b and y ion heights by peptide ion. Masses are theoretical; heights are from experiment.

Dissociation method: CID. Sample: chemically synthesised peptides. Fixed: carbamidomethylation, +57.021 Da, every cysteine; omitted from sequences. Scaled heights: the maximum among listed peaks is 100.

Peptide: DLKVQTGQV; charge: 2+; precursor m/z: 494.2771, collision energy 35
229.118 31.93 <b2+>
246.145 7.90 <y2+>
292.674 0.10 <b5++>
303.166 16.87 <y3+>
343.198 0.44 <b6++>
357.213 26.66 <b3+>
371.708 3.32 <b7++>
380.222 13.07 <y7++>
404.214 64.60 <y4+>
435.738 100.00 <b8++>
456.282 22.91 <b4+>
532.273 19.30 <y5+>
584.340 82.52 <b5+>
631.341 66.11 <y6+>
685.388 36.30 <b6+>
742.409 34.40 <b7+>
759.436 70.61 <y7+>
870.468 41.89 <b8+>
872.520 1.45 <y8+>

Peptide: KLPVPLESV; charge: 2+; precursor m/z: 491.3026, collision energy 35
205.118 9.58 <y2+>
242.186 4.37 <b2+>
268.184 0.04 <b5++>
324.726 0.04 <b6++>
334.161 2.07 <y3+>
339.239 0.45 <b3+>
389.247 1.13 <b7++>
432.763 11.05 <b8++>
438.307 93.07 <b4+>
447.245 0.73 <y4+>
535.360 0.79 <b5+>
544.298 100.00 <y5+>
643.366 1.12 <y6+>
648.444 4.33 <b6+>
740.419 10.63 <y7+>
777.487 19.12 <b7+>
853.503 0.18 <y8+>
864.519 7.17 <b8+>

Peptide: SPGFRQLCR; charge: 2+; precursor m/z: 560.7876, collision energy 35
175.119 47.71 <y1+>
185.092 10.58 <b2+>
242.114 18.24 <b3+>
273.145 0.92 <b5++>
335.150 29.35 <y2+>
337.174 3.03 <b6++>
366.700 6.17 <y5++>
389.182 8.70 <b4+>
393.716 8.18 <b7++>
440.235 20.79 <y6++>
448.234 38.04 <y3+>
468.745 100.00 <y7++>
473.732 13.94 <b8++>
517.272 74.80 <y8++>
545.283 30.10 <b5+>
576.292 86.43 <y4+>
673.342 21.35 <b6+>
732.393 3.83 <y5+>
786.426 61.08 <b7+>
879.462 5.78 <y6+>
936.483 3.98 <y7+>
946.456 75.49 <b8+>
1033.536 0.11 <y8+>

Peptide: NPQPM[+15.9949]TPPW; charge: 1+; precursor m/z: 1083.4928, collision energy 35
302.150 1.63 <y2+>
340.162 4.22 <b3+>
399.203 54.20 <y3+>
437.214 0.22 <b4+>
500.250 10.17 <y4+>
584.250 2.73 <b5+>
647.286 1.03 <y5+>
685.297 39.23 <b6+>
744.339 100.00 <y6+>
782.350 1.74 <b7+>
872.397 12.47 <y7+>
879.403 5.82 <b8+>
969.450 33.96 <y8+>

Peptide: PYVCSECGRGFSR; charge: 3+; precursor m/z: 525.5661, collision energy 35
175.119 1.31 <y1+>
205.113 0.13 <y3++>
261.123 14.44 <b2+>
262.151 1.99 <y2+>
340.185 0.87 <y6++>
360.192 3.96 <b3+>
409.219 0.90 <y3+>
420.201 6.34 <y7++>
466.241 2.06 <y4+>
484.722 2.98 <y8++>
520.222 3.02 <b4+>
528.238 0.12 <y9++>
555.229 0.87 <b9++>
583.740 0.65 <b10++>
607.254 0.76 <b5+>
608.253 42.53 <y10++>
622.342 0.78 <y5+>
657.274 1.19 <b11++>
657.788 100.00 <y11++>
679.363 1.05 <y6+>
700.790 0.77 <b12++>
736.297 1.20 <b6+>
739.319 36.01 <y12++>
839.394 0.26 <y7+>
896.328 0.18 <b7+>
953.349 0.22 <b8+>
968.437 0.02 <y8+>
1055.469 0.02 <y9+>

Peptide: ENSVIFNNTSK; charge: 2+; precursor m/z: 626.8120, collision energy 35
234.145 1.05 <y2+>
244.093 2.49 <b2+>
282.143 0.43 <y5++>
331.125 1.99 <b3+>
335.193 2.54 <y3+>
412.219 42.55 <y7++>
430.193 6.39 <b4+>
449.235 6.96 <y4+>
461.753 0.41 <y8++>
505.269 1.90 <y9++>
543.277 8.93 <b5+>
562.291 1.57 <y10++>
563.278 24.71 <y5+>
690.346 3.56 <b6+>
710.347 100.00 <y6+>
804.389 1.10 <b7+>
823.431 80.86 <y7+>
918.432 0.23 <b8+>
922.499 7.78 <y8+>
1009.531 9.06 <y9+>
1019.479 0.86 <b9+>
1106.511 0.58 <b10+>
1123.574 0.12 <y10+>

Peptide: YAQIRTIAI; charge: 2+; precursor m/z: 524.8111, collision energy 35
203.139 38.79 <y2+>
235.108 13.62 <b2+>
287.190 0.26 <y5++>
316.223 3.23 <y3+>
363.166 16.78 <b3+>
367.203 1.43 <b6++>
407.761 21.01 <y7++>
417.271 5.69 <y4+>
423.745 19.38 <b7++>
443.279 1.34 <y8++>
459.264 100.00 <b8++>
476.250 10.67 <b4+>
573.372 27.42 <y5+>
632.352 13.70 <b5+>
686.456 30.81 <y6+>
733.399 8.24 <b6+>
814.515 28.91 <y7+>
846.483 99.41 <b7+>
885.552 3.34 <y8+>
917.520 35.01 <b8+>